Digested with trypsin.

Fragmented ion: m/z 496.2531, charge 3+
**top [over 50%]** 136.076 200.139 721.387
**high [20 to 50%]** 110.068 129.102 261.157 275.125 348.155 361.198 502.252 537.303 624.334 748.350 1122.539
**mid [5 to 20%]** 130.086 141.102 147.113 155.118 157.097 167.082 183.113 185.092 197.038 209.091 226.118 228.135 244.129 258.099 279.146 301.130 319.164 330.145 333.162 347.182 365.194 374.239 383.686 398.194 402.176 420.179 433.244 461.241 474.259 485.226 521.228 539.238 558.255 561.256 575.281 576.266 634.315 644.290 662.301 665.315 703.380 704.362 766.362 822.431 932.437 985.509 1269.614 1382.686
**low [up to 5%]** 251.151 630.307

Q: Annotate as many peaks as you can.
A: 147.113 is y1 | 261.157 is y2 | 374.239 is y3 | 537.303 is y4 | 624.334 is y5 | 721.387 is y6 | 361.198 is y6 2+ | 822.431 is y7 | 985.509 is y8 | 630.307 is y10 2+ | 228.135 is b2 | 365.194 is b3 | 502.252 is b4 | 665.315 is b5 | 333.162 is b5 2+ | 766.362 is b6 | 383.686 is b6 2+ | 129.102 is y1-H2O | 130.086 is y1-NH3 | 244.129 is y2-NH3 | 703.380 is y6-H2O | 704.362 is y6-NH3 | 347.182 is b3-H2O | 485.226 is b4-NH3 | 748.350 is b6-H2O | 932.437 is b8-H2O | 662.301 is b11-NH3 2+ | 200.139 is a2 | 474.259 is a4 | 157.097 is int. PS-CO | 167.082 is int. PS-H2O | 185.092 is int. PS | 251.151 is int. IH | 275.125 is int. HH | 301.130 is int. HY | 330.145 is int. PSY-H2O | 348.155 is int. PSY | 402.176 is int. HYT | 461.241 is int. PSYL | 539.238 is int. HHYT | 575.281 is int. PSYLN | 136.076 is Imm-Y

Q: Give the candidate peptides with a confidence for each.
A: NIHHYTPSYLNK
Posterior probability: 0.99